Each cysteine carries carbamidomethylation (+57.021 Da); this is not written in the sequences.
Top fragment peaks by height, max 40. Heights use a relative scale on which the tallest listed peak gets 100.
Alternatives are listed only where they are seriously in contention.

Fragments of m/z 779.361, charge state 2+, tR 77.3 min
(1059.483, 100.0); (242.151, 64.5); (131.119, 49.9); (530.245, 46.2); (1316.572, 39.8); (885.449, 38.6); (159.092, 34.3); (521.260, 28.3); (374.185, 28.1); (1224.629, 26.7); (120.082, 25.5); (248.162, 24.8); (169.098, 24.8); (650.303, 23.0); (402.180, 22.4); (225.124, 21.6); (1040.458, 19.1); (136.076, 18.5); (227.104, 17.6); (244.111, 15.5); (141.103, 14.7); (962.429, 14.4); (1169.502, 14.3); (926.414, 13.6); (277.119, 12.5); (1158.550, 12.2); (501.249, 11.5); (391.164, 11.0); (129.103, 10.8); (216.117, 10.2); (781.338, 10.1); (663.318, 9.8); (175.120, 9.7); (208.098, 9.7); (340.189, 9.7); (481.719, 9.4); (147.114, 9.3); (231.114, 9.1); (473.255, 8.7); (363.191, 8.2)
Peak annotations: 147.11 [y1]; 248.16 [y2]; 363.19 [y3]; 521.26 [y5]; 650.30 [y6]; 926.41 [y8]; 1040.46 [y9]; 1169.50 [y10]; 1316.57 [y11]; 242.15 [b2]; 129.10 [y1-H2O]; 225.12 [b2-NH3]; 391.16 [internal FEN]; 120.08 [immonium F]
What it could be: {"IQFENFEEGTDTK": "almost certain, 99%"}
Chemical formula: C68H100N16O26 | Calculated mass: 1556.6995 Da | Matched intensity: 35% | Protein match: Small ribosomal subunit protein uS4m (CAALFM_CR04140WA, Q5A6Q6) | Position in protein: 335-347 | Protein's organism: Candida albicans | Observed mass: 1556.707 Da

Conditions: Taxon: Candida albicans. Recorded for this sample: material: isolated mitochondria; extract: FASP trypsin digest. Protease: trypsin. Spectra from LTQ Orbitrap Elite, fragmentation method HCD.